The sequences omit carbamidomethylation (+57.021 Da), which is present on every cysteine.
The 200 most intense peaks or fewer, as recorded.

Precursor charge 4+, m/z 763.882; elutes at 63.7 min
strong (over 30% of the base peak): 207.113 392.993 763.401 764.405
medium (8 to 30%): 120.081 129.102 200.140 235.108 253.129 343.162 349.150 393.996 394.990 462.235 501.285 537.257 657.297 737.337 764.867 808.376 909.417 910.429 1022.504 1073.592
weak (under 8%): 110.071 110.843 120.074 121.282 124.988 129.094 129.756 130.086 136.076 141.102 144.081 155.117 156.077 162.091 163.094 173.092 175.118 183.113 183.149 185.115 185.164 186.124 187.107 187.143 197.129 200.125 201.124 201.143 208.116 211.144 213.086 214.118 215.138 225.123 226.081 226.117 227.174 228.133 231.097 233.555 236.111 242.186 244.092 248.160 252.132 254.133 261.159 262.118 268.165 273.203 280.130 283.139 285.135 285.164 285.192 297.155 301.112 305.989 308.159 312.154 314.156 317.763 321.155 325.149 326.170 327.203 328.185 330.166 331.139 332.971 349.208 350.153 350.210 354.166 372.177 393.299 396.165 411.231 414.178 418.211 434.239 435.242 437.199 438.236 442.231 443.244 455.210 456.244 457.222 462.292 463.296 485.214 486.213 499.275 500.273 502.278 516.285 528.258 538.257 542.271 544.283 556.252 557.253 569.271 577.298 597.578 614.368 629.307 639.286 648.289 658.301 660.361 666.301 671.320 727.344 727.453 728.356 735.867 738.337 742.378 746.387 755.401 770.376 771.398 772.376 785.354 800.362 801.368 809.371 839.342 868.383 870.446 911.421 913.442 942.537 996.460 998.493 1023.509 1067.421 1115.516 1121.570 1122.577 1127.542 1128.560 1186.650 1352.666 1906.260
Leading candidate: SFNIVDIKPANMEELTEVITAAEFHPH
Probability: 90%
Molecular formula: C137H210N34O43S; Observed mass: 3051.499 Da; Residues whose order the peaks leave open: S1-F2, V5-E17, F24-H25
Fragment matches:
156.077 → y_1
253.129 → y_2
537.257 → y_4
666.301 → y_5
737.337 → y_6
808.376 → y_7
909.417 → y_8
455.210 → y_8++
1022.504 → y_9
1121.570 → y_10
235.108 → b_2
349.150 → b_3
462.235 → b_4
372.177 → y_3-H2O
648.289 → y_5-H2O
331.139 → b_3-H2O
544.283 → b_5-NH3
771.398 → b_7-H2O
499.275 → b_9-NH3++
207.113 → a_2
321.155 → a_3
434.239 → a_4
283.139 → internal-PAN
312.154 → internal-TEV-H2O
327.203 → internal-NIV
328.185 → internal-IVD
330.166 → internal-TEV
396.165 → internal-EFH-H2O
414.178 → internal-EFH
442.231 → internal-NIVD
485.214 → internal-AEFH
110.071 → Imm-H
120.081 → Imm-F
208.116 → a_2 13C
236.111 → b_2 13C
254.133 → y_2 13C
350.153 → b_3 13C
435.242 → a_4 13C
486.213 → internal-AEFH 13C
538.257 → y_4 13C
738.337 → y_6 13C
1023.509 → y_9 13C
1122.577 → y_10 13C

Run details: The sample was obtained from Homo sapiens. The experiment used HCD for fragmentation.